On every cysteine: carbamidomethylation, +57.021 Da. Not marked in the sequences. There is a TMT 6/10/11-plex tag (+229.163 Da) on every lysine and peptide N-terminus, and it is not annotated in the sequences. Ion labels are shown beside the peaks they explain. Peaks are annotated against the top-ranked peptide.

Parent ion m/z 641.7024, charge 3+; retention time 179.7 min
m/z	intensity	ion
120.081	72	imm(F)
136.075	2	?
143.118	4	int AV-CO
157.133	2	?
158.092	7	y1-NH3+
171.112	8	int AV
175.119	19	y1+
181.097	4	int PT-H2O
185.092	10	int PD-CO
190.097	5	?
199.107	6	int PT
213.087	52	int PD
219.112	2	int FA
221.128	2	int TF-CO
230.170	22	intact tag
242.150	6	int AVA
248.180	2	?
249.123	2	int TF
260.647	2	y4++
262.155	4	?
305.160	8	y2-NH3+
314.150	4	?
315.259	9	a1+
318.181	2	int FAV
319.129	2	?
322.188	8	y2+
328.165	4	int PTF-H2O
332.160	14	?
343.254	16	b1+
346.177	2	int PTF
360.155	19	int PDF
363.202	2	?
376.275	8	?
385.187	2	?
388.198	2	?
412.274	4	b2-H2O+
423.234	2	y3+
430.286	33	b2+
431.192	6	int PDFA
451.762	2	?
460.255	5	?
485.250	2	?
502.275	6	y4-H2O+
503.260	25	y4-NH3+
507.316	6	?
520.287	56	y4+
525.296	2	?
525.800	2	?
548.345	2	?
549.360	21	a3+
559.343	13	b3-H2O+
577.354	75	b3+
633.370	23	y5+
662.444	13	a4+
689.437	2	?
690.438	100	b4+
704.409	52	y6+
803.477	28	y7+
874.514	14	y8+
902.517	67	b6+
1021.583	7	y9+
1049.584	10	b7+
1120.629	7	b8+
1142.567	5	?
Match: ISFIPDFAVAIPTFR (almost certain)
Modified residues: only the fixed ones | Elemental formula: C91[13C]4H144N19[15N]O22 | Theoretical neutral mass: 1922.0869 Da | Precursor error: -0.8 ppm | Intensity explained: 92% | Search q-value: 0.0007 | Organism: Homo sapiens | Stretches of unproven order: P5-D6

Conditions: Sample origin: Homo sapiens. Digestion was done with trypsin. Instrument = Q Exactive; fragmentation = HCD.